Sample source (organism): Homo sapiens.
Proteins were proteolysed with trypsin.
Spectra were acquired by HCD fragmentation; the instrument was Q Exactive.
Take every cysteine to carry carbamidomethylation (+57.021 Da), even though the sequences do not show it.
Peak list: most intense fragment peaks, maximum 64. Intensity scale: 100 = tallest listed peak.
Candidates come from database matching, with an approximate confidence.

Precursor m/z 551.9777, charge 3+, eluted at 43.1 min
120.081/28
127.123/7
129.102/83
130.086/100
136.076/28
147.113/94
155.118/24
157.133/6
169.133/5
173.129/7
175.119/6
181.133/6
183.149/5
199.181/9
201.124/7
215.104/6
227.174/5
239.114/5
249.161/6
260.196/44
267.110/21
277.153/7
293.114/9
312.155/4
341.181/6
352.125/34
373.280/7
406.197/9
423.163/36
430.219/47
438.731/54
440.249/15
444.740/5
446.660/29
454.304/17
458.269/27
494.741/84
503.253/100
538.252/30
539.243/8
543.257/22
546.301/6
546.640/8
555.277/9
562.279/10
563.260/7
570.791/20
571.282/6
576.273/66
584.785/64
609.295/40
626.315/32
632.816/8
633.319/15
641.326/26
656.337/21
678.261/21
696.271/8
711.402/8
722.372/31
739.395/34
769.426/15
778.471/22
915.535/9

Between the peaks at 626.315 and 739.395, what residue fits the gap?
The two peaks differ by 113.080; this matches leucine or isoleucine (L/I), residue mass 113.084.

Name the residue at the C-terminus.
K (lysine).

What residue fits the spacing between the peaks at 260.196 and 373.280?
The gap is 113.084, which matches leucine or isoleucine (L/I), residue mass 113.084.

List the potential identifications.
(+26)-KADVDAIHEYLLLK
Confidence: probable

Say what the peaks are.
| m/z | ion |
|---|---|
| 503.25 | b9++ |
| 130.09 | y1-NH3 |
| 147.11 | y1 |
| 494.74 | b9-NH3++ |
| 129.10 | y1-H2O |
| 576.27 | b10-NH3++ |
| 584.79 | b10++ |
| 438.73 | b8++ |
| 430.22 | b8-NH3++ |
| 260.20 | y2 |
| 739.40 | b7 |
| 626.32 | b6 |
| 722.37 | b7-NH3 |
| 538.25 | b5-NH3 |
| 136.08 | immonium Y |
| 458.27 | y7++ |
| 641.33 | b11++ |
| 155.12 | b1 |
| 543.26 | int IHEY |
| 778.47 | y6 |
| 267.11 | int HE |
| 440.25 | b4 |
| 555.28 | b5 |
| 406.20 | int EYL |
| 915.54 | y7 |
| 293.11 | int EY |
| 199.18 | int LL-CO |
| 546.64 | prec-NH3+++ 13C |
| 632.82 | b11-NH3++ |
| 711.40 | a7 |
| 127.12 | a1 |
| 277.15 | int YL |
| 373.28 | y3 |
| 546.30 | prec-NH3+++ |
| 249.16 | int YL-CO |
| 341.18 | b3 |
| 215.10 | int DV |
| 227.17 | int LL |
| 239.11 | int HE-CO |

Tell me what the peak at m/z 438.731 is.
m/z 438.731 corresponds to b8++, i.e. the first 8 residues (KADVDAIH), charge 2+.